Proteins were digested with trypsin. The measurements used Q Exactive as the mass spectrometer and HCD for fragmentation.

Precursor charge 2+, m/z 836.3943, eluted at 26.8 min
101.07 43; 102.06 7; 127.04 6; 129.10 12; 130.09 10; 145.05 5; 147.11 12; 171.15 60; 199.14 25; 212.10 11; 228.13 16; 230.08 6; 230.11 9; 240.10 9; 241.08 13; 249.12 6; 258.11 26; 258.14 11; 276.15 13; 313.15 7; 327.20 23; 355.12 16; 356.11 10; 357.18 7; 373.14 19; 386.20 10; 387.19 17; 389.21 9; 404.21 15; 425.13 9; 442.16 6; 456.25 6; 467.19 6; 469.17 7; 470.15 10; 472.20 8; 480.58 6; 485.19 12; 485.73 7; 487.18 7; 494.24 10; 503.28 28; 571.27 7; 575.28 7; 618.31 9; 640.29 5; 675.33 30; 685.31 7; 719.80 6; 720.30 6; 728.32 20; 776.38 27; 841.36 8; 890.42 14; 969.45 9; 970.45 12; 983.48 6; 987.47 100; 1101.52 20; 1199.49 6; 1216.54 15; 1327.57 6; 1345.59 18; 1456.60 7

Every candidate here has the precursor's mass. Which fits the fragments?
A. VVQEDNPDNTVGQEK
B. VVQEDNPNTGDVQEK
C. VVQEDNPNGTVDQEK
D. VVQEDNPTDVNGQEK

VVQEDNPNTGDVQEK (B). Matched b and y ions per candidate: 14 for A, 18 for B, 16 for C and 15 for D.

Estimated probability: 0.99
Peak assignments: 147.11 [y1]; 276.15 [y2]; 404.21 [y3]; 503.28 [y4]; 618.31 [y5]; 675.33 [y6]; 776.38 [y7]; 890.42 [y8]; 987.47 [y9]; 494.24 [y9++]; 1101.52 [y10]; 1216.54 [y11]; 1345.59 [y12]; 199.14 [b2]; 327.20 [b3]; 456.25 [b4]; 571.27 [b5]; 685.31 [b6]; 129.10 [y1-H2O]; 130.09 [y1-NH3]; 258.14 [y2-H2O]; 386.20 [y3-H2O]; 387.19 [y3-NH3]; 969.45 [y9-H2O]; 970.45 [y9-NH3]; 485.73 [y9-NH3++]; 1327.57 [y12-H2O]; 1456.60 [y13-NH3]; 728.32 [y13-H2O++]; 171.15 [a2]; 212.10 [internal NP]; 228.13 [internal VQ]; 230.08 [internal DN]; 230.11 [internal QE-CO]; 240.10 [internal QE-H2O]; 258.11 [internal QE]; 313.15 [internal PNT]; 355.12 [internal QED-H2O]; 357.18 [internal VQE]; 373.14 [internal QED]; 472.20 [internal VQED]; 487.18 [internal QEDN]; 101.07 [immonium Q]; 102.06 [immonium E]